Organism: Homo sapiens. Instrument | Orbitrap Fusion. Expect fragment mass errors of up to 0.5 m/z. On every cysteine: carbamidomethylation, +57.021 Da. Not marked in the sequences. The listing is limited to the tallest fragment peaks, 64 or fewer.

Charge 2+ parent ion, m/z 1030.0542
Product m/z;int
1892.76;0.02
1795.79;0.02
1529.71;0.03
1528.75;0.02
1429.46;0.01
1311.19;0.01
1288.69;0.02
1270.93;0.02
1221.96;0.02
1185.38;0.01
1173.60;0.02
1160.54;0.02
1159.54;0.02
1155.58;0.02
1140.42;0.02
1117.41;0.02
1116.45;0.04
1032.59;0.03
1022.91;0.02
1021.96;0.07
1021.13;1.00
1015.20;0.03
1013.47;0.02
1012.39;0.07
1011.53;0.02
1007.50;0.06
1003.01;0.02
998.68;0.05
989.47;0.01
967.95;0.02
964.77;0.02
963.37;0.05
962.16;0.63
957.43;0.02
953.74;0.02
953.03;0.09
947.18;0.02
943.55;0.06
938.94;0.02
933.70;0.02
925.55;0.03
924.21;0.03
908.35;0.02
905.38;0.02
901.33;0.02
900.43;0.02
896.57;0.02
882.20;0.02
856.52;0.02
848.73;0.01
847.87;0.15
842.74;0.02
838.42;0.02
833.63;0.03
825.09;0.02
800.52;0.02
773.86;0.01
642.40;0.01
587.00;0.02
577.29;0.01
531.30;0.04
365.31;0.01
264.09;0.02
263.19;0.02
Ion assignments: y4 at 531.30 | y8 at 943.55 | y15 at 1795.79 | y16++ at 947.18 | b2 at 264.09 | b7 at 900.43 | b9 at 1116.45 | b14++ at 847.87 | b16++ at 953.03 | y8-H2O at 925.55 | prec-H2O++ at 1021.13 | b9 iso1 at 1117.41
Proposed sequence: R[+10.0083]PNK[+8.0142]QEESESPVER[+10.0083]PLK[+8.0142]
How sure: 0.99
Monoisotopic mass: 2058.0944 Da
Matched intensity: 46%
Species: Homo sapiens
Neutral mass: 2058.094 Da
Order not fixed by the main ion series: N3-E7, S8-E9, S10-E13, P15-L16